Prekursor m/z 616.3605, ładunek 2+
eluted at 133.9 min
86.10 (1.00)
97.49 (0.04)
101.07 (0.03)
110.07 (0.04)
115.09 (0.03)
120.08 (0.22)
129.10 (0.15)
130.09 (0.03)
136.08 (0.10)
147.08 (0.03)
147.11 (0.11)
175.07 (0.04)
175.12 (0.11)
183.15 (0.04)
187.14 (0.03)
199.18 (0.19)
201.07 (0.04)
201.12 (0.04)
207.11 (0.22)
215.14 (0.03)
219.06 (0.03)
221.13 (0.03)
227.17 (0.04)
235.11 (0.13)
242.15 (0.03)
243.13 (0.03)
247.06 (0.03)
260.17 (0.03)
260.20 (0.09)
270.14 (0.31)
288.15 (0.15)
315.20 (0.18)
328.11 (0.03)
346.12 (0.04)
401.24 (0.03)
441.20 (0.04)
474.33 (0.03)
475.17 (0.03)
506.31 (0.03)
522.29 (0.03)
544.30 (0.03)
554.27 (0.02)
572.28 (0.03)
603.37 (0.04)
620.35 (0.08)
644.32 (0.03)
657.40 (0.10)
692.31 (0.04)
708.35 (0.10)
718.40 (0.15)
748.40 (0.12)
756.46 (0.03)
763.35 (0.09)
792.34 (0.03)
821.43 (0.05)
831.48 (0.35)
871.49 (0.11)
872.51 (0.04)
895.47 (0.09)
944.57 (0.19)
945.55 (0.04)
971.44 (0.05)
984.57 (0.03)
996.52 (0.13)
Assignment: SSLLLDETLLK
Conf.: very high
Other contenders: n/a
Modifications: none
Monoisotopic mass: 1230.7071 Da
Share of listed intensity explained: 53%
From protein: Uncharacterized protein YBR071W (YBR071W, P38243)
Protein's organism: Saccharomyces cerevisiae
Stretches of unproven order: T8-L9
Peak labels:
| m/z | ion |
|---|---|
| 86.10 | imm L/I |
| 129.10 | y(1)-H2O |
| 130.09 | y(1)-NH3 |
| 147.08 | a(2) |
| 147.11 | y(1) |
| 175.07 | b(2) |
| 187.14 | internal TL-CO |
| 199.18 | internal LL-CO |
| 201.12 | internal SL |
| 215.14 | internal TL |
| 227.17 | internal LL |
| 260.20 | y(2) |
| 270.14 | b(3)-H2O |
| 288.15 | b(3) |
| 328.11 | internal DET-H2O |
| 346.12 | internal DET |
| 401.24 | b(4) |
| 474.33 | y(4) |
| 603.37 | y(5) |
| 718.40 | y(6) |
| 831.48 | y(7) |
| 944.57 | y(8) |
Apparently also in the isolation window: SFTFQNFALR/2 at m/z 615.82, with y(1) 175.12, b(2) 235.11, y(4) 506.31, y(5) 620.35, y(6) 748.40, y(7) 895.47, y(8) 996.52

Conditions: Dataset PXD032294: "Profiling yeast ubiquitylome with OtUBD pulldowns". Organism of origin: Saccharomyces cerevisiae. The sample: material: whole cell lysate, affinity pulldown eluate; medium: YPD; time: mid-exponential phase. Proteins were proteolysed with trypsin. Tandem mass spectra were obtained on Q Exactive.